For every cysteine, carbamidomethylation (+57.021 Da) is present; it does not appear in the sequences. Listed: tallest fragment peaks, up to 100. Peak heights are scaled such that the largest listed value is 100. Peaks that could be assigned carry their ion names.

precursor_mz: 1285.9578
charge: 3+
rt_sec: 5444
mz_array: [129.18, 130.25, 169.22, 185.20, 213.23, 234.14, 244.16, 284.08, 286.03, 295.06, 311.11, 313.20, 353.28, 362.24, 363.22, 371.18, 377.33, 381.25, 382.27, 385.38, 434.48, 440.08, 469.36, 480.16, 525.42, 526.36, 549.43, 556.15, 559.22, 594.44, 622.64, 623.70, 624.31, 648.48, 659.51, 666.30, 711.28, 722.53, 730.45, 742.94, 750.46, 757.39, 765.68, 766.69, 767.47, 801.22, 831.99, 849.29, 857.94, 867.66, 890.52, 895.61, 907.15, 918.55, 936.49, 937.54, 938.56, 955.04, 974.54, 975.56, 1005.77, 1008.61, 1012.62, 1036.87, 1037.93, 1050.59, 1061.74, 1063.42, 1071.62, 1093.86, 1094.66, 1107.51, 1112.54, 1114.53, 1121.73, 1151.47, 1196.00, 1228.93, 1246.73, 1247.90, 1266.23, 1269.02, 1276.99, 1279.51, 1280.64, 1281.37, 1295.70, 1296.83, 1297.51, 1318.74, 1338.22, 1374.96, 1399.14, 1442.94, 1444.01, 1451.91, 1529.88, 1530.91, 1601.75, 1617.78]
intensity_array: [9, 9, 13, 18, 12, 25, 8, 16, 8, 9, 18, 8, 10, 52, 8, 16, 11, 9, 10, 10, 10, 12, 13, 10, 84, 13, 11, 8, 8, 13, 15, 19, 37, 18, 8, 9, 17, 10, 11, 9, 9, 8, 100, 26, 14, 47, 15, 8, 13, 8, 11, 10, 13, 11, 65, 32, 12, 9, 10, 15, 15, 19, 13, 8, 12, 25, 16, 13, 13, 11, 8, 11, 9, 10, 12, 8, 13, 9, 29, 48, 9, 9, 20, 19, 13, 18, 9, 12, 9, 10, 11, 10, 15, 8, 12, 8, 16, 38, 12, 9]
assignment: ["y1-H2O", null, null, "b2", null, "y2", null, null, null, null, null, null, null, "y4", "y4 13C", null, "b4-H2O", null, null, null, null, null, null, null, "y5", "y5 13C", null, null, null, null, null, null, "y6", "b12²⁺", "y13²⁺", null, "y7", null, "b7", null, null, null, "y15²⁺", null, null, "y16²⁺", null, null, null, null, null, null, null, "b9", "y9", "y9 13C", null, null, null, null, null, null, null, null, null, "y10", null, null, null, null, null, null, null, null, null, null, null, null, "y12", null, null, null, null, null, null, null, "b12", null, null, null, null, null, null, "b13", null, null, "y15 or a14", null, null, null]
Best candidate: AIPLVHVSTDYVFDGSGEGFYAPDAPVNPQSVYGASK at M+1
Estimated probability: 0.85
Also possible: -
PTMs: none; Cleavages seen: 16 of 36; Order taken from the database: A1-I2, P3-V7, S8-T9, D10-V12, D14-Y21, P23-D24, P26-V27, P29-Q30, G34-A35, S36-K37

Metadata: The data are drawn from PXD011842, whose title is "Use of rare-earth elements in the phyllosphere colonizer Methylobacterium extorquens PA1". Biological source: Methylorubrum extorquens PA1. Conditions of this sample: strain: PA1; material: bacterial cells. Protease: trypsin. Mass spectrometer: Orbitrap Fusion. Fragmentation method: HCD. The fragment scans are low resolution (about ±0.5 m/z).